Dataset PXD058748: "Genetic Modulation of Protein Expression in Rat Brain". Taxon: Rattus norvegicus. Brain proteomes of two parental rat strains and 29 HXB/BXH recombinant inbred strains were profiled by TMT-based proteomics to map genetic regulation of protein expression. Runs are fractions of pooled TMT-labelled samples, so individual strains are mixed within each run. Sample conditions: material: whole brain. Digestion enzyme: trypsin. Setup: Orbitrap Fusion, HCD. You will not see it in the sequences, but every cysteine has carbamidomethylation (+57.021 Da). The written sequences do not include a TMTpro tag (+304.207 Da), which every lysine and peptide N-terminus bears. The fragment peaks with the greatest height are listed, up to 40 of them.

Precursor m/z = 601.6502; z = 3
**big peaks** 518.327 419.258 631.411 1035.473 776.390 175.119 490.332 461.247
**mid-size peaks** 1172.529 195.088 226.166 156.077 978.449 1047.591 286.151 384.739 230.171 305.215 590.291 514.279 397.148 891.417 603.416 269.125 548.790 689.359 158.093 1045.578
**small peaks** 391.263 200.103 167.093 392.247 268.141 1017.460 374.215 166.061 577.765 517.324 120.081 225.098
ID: NVIHGSDSVESAQR
Probability correct: 0.99
Modified residues: only the fixed ones | Molecular formula: C68[13C]7H124N22[15N]2O27 | Calculated mass: 1801.9243 Da | Share of listed intensity explained: 88% | Bond coverage: 12 of 13 | Source protein: Nucleoside diphosphate kinase (Nme3, A6HCY6) | Organism: Rattus norvegicus | Observed mass: 1801.929 Da
Assignments:
ion	m/z
b2	518.327
b1	419.258
b3	631.411
y10	1035.473
y7	776.390
y1	175.119
a2	490.332
y4	461.247
y11	1172.529
internal-HG	195.088
y9	978.449
y2-NH3	286.151
b4++	384.739
tag ion	305.215
y5	590.291
b7++	514.279
internal-HGSD	397.148
y8	891.417
a3	603.416
b8-H2O++	548.790
y6	689.359
y1-NH3	158.093
a1	391.263
internal-AQ	200.103
internal-HG-CO	167.093
y10-H2O	1017.460
y3	374.215
y11-H2O++	577.765